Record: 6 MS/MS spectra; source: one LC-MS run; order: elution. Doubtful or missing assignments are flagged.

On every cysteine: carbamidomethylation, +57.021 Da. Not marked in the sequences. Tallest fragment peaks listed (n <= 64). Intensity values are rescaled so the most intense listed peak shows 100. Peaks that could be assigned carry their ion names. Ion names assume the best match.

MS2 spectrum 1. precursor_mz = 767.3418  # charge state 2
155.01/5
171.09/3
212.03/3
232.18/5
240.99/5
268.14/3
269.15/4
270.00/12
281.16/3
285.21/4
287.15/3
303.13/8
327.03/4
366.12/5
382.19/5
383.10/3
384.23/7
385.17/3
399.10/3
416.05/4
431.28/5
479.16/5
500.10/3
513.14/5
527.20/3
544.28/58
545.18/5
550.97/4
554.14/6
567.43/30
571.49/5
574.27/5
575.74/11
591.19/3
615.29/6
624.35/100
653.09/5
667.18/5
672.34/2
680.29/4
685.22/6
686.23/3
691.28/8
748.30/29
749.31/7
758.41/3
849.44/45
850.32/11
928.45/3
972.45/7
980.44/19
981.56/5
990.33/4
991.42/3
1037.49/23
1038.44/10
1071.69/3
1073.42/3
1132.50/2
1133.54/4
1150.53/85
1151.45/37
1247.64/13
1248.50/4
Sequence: unknown

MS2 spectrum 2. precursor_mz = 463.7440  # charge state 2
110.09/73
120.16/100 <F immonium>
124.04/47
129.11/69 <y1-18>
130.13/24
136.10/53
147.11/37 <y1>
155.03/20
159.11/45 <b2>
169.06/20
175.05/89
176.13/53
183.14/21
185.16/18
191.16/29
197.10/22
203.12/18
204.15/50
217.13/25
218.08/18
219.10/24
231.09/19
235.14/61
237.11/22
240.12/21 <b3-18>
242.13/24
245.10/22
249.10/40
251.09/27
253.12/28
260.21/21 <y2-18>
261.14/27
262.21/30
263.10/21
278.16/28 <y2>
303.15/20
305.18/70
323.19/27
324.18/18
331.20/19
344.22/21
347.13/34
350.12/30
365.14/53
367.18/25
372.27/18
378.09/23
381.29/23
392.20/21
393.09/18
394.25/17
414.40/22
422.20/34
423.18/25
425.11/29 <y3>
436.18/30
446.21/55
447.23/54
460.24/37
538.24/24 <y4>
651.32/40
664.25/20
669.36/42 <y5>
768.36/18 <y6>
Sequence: ASVMLFMK - 0.90

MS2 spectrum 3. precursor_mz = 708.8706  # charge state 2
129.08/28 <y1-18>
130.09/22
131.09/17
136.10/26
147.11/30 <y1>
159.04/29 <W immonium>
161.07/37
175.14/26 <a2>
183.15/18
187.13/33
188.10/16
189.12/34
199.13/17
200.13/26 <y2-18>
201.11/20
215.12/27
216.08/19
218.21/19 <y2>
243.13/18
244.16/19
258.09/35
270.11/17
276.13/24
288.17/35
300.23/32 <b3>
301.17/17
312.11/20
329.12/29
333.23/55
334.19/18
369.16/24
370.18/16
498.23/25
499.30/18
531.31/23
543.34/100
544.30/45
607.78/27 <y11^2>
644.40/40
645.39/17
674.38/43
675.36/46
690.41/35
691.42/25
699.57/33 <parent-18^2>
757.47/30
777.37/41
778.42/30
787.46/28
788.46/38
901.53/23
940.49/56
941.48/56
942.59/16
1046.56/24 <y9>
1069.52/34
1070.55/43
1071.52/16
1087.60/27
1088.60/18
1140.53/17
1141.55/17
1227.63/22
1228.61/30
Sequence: TTPATELDAWLAK - 0.70; or other - 0.30

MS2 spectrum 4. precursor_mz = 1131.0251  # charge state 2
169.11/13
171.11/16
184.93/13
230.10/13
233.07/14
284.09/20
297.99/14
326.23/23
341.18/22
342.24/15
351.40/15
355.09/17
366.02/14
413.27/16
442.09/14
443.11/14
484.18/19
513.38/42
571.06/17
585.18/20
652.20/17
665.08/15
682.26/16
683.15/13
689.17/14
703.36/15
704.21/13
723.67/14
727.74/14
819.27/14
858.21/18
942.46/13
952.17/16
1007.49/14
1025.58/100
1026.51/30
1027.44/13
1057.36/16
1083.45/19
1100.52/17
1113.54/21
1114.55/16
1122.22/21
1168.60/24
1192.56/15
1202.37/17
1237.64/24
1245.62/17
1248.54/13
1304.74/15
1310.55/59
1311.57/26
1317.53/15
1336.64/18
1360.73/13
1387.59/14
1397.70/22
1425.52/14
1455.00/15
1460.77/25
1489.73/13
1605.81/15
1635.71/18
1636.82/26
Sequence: unassigned

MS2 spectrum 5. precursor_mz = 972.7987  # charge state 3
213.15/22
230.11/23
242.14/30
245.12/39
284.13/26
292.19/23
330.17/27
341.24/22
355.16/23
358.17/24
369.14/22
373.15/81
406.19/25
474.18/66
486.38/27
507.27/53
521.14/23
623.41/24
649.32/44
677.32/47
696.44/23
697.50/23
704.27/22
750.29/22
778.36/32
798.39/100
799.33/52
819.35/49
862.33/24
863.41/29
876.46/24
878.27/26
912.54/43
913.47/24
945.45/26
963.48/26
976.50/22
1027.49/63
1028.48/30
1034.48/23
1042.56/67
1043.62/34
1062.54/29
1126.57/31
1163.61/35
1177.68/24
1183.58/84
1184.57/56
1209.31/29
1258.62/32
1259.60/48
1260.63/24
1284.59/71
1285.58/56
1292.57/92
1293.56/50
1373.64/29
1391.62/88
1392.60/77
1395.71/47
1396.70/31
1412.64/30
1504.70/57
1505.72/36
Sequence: unassigned

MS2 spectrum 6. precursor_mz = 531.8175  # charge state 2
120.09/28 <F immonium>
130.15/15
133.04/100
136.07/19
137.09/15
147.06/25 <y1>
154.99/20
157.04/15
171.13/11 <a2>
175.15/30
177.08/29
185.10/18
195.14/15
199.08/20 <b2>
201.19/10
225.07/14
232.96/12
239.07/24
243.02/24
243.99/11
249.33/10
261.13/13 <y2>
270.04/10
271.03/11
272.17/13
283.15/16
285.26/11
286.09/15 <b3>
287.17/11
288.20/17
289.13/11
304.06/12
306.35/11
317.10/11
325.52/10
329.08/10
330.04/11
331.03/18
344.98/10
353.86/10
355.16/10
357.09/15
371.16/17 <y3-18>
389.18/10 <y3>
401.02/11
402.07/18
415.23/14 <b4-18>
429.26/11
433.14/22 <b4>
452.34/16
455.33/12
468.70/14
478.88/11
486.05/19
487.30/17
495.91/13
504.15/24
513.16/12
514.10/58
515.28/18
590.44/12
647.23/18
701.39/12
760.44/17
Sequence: TPSFLKKNK - 0.65; or other - 0.35

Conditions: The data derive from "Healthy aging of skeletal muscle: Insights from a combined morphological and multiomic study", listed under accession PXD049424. The material is from Homo sapiens. Sample conditions: material: skeletal muscle biopsy; clinical group: healthy (no neuromuscular disorder); extract: whole tissue protein lysate, tryptic digest. Enzyme used for proteolysis: trypsin. MS instrument: Orbitrap Fusion Lumos | fragmentation: HCD. Fragment masses are of low resolution, good to about 0.5 m/z.